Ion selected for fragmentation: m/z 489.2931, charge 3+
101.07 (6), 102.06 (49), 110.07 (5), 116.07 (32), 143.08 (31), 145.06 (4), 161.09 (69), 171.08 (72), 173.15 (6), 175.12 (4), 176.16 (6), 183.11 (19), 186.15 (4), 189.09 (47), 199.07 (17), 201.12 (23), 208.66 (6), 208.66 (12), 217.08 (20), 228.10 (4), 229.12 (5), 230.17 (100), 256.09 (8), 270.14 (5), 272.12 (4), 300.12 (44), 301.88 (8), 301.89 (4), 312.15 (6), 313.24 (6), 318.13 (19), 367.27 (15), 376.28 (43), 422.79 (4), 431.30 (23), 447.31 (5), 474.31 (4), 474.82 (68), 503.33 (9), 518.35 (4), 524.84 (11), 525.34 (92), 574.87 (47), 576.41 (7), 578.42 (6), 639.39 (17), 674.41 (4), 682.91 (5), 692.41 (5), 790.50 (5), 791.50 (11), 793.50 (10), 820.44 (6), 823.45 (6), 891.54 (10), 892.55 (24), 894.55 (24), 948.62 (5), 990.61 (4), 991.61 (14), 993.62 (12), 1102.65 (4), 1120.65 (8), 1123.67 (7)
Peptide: TSEVTSQK(tmt)K(tmt) - 99%
Modified residues: a TMT 6/10/11-plex tag on K8 and a TMT 6/10/11-plex tag on K9; Chemical formula: C57[13C]8H114N14[15N]2O21; Theoretical neutral mass: 1464.8554 Da; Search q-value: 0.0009; Taxon: Mus musculus
What each peak is:
101.07 6 immonium Q
102.06 49 immonium E
110.07 5 n/a
116.07 32 n/a
143.08 31 n/a
145.06 4 n/a
161.09 69 a2
171.08 72 b2-H2O
173.15 6 n/a
175.12 4 n/a
176.16 6 n/a
183.11 19 internal VT-H2O
186.15 4 n/a
189.09 47 b2
199.07 17 internal SE-H2O
201.12 23 internal VT
208.66 6 n/a
208.66 12 n/a
217.08 20 internal SE
228.10 4 n/a
229.12 5 internal EV
230.17 100 tag ion
256.09 8 n/a
270.14 5 n/a
272.12 4 n/a
300.12 44 b3-H2O
301.88 8 n/a
301.89 4 n/a
312.15 6 n/a
313.24 6 n/a
318.13 19 b3
367.27 15 y2++
376.28 43 y1
422.79 4 y3-NH3++
431.30 23 y3++
447.31 5 n/a
474.31 4 n/a
474.82 68 y4++
503.33 9 n/a
518.35 4 n/a
524.84 11 n/a
525.34 92 y5++
574.87 47 y6++
576.41 7 n/a
578.42 6 n/a
639.39 17 y7++
674.41 4 internal TSQK(tmt)
682.91 5 y8++
692.41 5 n/a
790.50 5 n/a
791.50 11 n/a
793.50 10 n/a
820.44 6 n/a
823.45 6 n/a
891.54 10 n/a
892.55 24 n/a
894.55 24 n/a
948.62 5 y4
990.61 4 n/a
991.61 14 n/a
993.62 12 n/a
1102.65 4 n/a
1120.65 8 n/a
1123.67 7 n/a

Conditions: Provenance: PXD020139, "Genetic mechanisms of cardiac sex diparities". The sample analysed here came from Mus musculus. The sample: material: heart; mixed conditions: sexes and strains or genotypes in one TMT set; fraction: 3. For digestion, trypsin was used. Acquired on Q Exactive HF with HCD.